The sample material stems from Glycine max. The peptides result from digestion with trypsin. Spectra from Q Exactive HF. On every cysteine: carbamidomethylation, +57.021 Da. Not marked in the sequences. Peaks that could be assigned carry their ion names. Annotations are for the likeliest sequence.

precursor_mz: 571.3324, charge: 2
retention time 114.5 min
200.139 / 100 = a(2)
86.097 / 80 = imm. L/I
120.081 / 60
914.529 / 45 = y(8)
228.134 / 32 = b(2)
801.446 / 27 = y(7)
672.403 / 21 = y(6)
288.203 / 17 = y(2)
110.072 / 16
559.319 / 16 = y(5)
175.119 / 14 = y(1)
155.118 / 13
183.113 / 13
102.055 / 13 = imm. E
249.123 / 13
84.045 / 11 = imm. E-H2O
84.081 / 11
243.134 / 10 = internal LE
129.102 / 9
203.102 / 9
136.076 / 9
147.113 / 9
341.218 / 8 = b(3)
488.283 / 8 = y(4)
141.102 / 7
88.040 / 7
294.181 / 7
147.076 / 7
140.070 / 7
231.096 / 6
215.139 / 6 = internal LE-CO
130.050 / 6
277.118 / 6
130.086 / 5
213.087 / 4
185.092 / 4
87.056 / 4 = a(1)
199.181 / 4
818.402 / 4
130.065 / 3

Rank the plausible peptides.
NILELAAELR
Reliability: 0.99

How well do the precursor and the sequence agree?
The error is 0.0 ppm, given a calculated m/z of 571.3324.

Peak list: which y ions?
y1, y2, y4, y5, y6, y7 and y8.